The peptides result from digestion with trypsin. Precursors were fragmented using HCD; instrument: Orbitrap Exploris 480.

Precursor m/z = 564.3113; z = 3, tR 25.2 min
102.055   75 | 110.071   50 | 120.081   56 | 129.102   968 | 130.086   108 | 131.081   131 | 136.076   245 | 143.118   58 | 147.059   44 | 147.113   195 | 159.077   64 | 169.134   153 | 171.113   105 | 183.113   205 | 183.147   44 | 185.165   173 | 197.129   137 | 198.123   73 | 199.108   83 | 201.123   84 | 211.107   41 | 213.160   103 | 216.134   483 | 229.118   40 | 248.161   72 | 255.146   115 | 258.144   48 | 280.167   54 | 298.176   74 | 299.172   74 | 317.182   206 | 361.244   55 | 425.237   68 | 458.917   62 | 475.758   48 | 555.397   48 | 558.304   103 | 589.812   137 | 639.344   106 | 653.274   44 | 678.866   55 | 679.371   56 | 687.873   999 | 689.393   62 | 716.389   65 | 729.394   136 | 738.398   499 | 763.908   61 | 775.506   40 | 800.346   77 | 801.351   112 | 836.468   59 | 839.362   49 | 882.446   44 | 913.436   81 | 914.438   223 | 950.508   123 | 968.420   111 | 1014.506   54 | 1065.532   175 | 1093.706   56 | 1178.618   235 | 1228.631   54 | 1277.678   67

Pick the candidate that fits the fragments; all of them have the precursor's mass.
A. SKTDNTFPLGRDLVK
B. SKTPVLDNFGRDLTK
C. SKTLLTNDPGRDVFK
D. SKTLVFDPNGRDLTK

B, namely SKTPVLDNFGRDLTK.

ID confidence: very high
Fragment annotation: 687.873: y12++, 129.102: y1-H2O, 738.398: y13++, 216.134: b2, 1178.618: y10, 317.182: b3, 147.113: y1, 1065.532: y9, 185.165: VL-CO internal, 169.134: PV-CO internal, 589.812: y10++, 197.129: PV internal, 729.394: y13-H2O++, 950.508: y8, 130.086: y1-NH3, 639.344: y11++, 558.304: p-H2O+++, 213.160: VL internal, 201.123: LD-CO internal, 199.108: b2-NH3, 298.176: TPV internal, 299.172: b3-H2O, 198.123: b2-H2O, 248.161: y2, 425.237: PVLD internal, 1277.678: y11, 689.393: y6, 458.917: y12+++, 763.908: b14-H2O++, 836.468: y7, 679.371: y12-H2O++ 13C, 120.081: immonium F, 361.244: y3, 678.866: y12-H2O++, 280.167: TPV-H2O internal, 475.758: y8++, 229.118: LD internal